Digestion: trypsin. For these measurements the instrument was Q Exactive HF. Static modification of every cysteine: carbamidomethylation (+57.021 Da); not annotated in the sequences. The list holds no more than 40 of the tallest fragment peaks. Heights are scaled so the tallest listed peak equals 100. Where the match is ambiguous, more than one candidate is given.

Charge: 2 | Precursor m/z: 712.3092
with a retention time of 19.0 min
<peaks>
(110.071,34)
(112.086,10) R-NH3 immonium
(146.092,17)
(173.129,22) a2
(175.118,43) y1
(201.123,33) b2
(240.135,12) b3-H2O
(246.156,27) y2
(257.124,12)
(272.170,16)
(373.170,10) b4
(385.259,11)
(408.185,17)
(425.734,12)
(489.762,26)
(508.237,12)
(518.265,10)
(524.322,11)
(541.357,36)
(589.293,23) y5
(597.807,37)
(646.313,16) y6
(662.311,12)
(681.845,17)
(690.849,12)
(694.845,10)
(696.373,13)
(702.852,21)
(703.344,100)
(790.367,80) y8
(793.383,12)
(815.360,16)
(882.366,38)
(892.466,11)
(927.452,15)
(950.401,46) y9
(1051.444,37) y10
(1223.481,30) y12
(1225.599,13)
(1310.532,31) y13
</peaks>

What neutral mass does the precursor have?
M = (m/z − 1.00728) × 2 = 1422.604 Da.

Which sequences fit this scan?
1) ISGDTCSGGDVEAR [0.99]

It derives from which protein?
Sortilin-related receptor (SORL1, Q92673), residues 731 to 744.

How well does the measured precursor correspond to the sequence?
The error is -0.5 ppm, given a calculated m/z of 712.3095.

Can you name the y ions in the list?
y1, y2, y5, y6, y8, y9, y10, y12 and y13.

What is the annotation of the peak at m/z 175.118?
The peak at m/z 175.118 is the ion y1, which here means the last residue (R), charge 1+.